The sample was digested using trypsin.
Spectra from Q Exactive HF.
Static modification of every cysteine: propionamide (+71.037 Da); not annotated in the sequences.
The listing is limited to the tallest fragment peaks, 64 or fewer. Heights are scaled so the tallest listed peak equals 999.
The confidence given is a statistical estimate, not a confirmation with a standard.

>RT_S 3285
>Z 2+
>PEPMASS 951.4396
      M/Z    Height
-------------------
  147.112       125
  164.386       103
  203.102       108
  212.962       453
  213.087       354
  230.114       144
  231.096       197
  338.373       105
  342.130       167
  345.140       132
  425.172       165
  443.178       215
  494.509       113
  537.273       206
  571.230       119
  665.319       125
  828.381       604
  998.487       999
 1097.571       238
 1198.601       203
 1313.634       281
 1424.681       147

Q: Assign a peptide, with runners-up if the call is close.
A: ETETQDTVGIYQNFEK (99%)

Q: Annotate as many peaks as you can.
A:
m/z 147.112: y1
m/z 203.102: a2
m/z 213.087: b2-H2O
m/z 230.114: internal-TQ
m/z 231.096: b2
m/z 342.130: b3-H2O
m/z 345.140: internal-TQD
m/z 443.178: b4-H2O
m/z 537.273: y4
m/z 571.230: b5-H2O
m/z 665.319: y5
m/z 828.381: y6
m/z 998.487: y8
m/z 1097.571: y9
m/z 1198.601: y10
m/z 1313.634: y11
m/z 1424.681: y12-NH3

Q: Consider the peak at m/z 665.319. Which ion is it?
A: At m/z 665.319: y5, corresponding to the last 5 residues (QNFEK), charge 1+.

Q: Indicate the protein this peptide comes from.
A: Protein kinase C delta type (PRKCD, A0A3Q1MRR6), residues 313 to 328.